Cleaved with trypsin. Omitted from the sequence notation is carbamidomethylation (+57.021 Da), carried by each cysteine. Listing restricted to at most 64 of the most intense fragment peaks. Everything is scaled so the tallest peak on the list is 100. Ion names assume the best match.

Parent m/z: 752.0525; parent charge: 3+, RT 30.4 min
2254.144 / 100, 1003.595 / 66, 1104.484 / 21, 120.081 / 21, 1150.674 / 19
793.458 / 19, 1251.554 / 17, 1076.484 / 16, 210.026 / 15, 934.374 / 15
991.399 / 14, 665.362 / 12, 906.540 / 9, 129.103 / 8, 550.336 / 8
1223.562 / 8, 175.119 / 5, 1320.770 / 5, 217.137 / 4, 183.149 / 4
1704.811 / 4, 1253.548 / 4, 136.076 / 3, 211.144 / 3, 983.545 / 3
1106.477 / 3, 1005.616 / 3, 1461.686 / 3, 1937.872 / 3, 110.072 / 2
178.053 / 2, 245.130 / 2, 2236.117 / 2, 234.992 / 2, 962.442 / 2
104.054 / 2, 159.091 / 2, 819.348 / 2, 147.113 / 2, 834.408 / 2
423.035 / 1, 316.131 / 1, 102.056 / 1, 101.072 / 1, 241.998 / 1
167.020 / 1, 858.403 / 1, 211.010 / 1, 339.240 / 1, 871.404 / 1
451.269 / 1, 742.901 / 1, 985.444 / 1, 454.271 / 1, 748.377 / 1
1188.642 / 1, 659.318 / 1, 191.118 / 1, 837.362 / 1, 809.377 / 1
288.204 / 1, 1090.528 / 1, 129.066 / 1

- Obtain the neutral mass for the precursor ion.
  A neutral mass of 2253.136 Da follows from (m/z − 1.00728) × 3.

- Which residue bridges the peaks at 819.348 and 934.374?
  Gap 115.026: asparagine (N) with deamidation, residue mass 115.027.

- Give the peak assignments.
  immonium E at 102.056, immonium M at 104.054, immonium F at 120.081, immonium Y at 136.076, y1 at 175.119, int. PL-CO at 183.149, int. PL at 211.144, a2 at 217.137, b2 at 245.130, y2 at 288.204, int. PLK at 339.240, y3 at 451.269, y4 at 550.336, b5 at 659.318, y5 at 665.362, y6 at 793.458, b6 at 819.348, y7 at 906.540, b7 at 934.374, b8 at 991.399, y8 at 1003.595, a9 at 1076.484, b9 at 1104.484, y9 at 1150.674, a10 at 1223.562, b10 at 1251.554, y11 at 1320.770, b12 at 1461.686, b14 at 1704.811, precursor at 2254.144

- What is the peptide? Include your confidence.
  MIERECN[Deamidated]GIFPLKDVYIR, high, 99%

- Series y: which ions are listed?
  y1, y2, y3, y4, y5, y6, y7, y8, y9 and y11.

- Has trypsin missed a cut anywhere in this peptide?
  The missed-cleavage count is 2, with no cut after R4 and K13.

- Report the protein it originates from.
  Small ribosomal subunit protein eS1 (ACA1_220040, L8GQT3), residues 197 to 214.